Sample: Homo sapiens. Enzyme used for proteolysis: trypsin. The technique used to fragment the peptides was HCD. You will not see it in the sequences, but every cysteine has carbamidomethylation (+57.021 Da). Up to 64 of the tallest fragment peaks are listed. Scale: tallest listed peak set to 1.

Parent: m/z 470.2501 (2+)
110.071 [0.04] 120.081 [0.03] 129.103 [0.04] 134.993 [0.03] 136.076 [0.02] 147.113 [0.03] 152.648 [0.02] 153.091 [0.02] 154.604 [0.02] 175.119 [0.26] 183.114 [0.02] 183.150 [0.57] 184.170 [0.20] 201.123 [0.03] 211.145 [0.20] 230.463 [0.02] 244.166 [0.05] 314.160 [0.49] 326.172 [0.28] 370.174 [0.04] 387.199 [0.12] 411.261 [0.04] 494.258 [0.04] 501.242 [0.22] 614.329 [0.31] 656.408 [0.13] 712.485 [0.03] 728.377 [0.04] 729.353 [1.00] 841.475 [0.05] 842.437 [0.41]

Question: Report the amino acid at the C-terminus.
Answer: R, arginine.

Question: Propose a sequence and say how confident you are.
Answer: PLN(deam)INPDR
Probability: 99%
Next best: none

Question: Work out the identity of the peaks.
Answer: 175.119 is y1 +R; 387.199 is y3 +PD; 501.242 is y4 +N; 614.329 is y5 +I; 729.353 is y6 +N(deam); 842.437 is y7 +L; 211.145 is b2 +PL; 326.172 is b3 +N(deam); 370.174 is y3-NH3; 183.150 is a2

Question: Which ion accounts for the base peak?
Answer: At m/z 729.353 the ion is y6, which denotes the last 6 residues (NINPDR), charge 1+.